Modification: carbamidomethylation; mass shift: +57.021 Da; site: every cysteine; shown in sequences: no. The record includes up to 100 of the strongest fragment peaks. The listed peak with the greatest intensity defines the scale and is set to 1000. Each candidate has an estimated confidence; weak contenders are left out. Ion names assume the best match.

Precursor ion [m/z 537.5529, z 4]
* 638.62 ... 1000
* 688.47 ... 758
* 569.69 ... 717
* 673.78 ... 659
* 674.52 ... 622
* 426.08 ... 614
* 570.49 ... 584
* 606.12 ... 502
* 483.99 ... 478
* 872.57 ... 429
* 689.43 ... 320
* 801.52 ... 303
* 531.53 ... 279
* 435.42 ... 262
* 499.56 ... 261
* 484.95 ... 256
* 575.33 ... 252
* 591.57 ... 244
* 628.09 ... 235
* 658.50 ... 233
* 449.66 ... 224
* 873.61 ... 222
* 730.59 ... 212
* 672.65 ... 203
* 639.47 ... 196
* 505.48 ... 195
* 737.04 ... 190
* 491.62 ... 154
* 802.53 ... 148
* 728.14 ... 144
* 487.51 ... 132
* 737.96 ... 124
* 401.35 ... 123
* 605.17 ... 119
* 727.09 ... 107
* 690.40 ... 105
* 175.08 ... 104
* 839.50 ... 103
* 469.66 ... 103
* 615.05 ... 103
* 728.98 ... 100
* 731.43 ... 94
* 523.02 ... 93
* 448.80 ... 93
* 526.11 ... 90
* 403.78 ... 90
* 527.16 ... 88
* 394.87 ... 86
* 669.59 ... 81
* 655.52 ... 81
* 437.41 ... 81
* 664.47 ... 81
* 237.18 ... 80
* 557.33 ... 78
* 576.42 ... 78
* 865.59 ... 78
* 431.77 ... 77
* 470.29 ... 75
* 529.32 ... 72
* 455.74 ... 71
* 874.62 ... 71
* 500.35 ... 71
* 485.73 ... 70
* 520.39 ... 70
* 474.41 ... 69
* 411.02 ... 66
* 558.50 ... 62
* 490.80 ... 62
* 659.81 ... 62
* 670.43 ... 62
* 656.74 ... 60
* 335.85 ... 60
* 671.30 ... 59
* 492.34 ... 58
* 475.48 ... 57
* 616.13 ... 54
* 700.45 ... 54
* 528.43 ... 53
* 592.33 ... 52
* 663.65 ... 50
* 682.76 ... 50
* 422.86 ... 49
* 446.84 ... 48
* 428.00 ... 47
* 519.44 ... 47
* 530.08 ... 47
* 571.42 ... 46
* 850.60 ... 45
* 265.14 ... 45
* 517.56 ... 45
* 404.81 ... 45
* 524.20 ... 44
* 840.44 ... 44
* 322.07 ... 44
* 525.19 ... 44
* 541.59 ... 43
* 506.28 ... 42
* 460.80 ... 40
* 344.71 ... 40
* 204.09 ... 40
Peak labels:
- y1, 175.08
- b7(2+) or y3, 401.35
- y11(3+), 426.08
- b4, 474.41
- y8(2+), 483.99
- b9(2+), 505.48
- b5-H2O, 557.33
- y10(2+), 569.69
- b5, 575.33
- b5 isotope, 576.42
- b11(2+), 591.57
- y11(2+), 638.62
- b12(2+), 655.52
- y12(2+), 673.78
- b6, 688.47
- b6 isotope, 689.43
- y13(2+), 730.59
- b7, 801.52
- b7 isotope, 802.53
- b8, 872.57
- b8 isotope, 873.61
Leading candidate: RFLGTLLAHGDQLRPAPER
Match confidence: almost certain, 99%
Mods: none | Error: +3.0 ppm | Bonds covered: 9 of 18 | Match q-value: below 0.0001 | Protein match: Dihydropteroate synthase (H641_05205, U1GF95) | Position in protein: 248-266 | Organism: Cutibacterium granulosum | Observed mass: 2146.182 Da

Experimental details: The sample originates from Cutibacterium granulosum DSM 20700. For digestion, trypsin was used. Instrument: Orbitrap Fusion Lumos, CID. Low-resolution MS/MS; allow 0.5 m/z on fragment masses.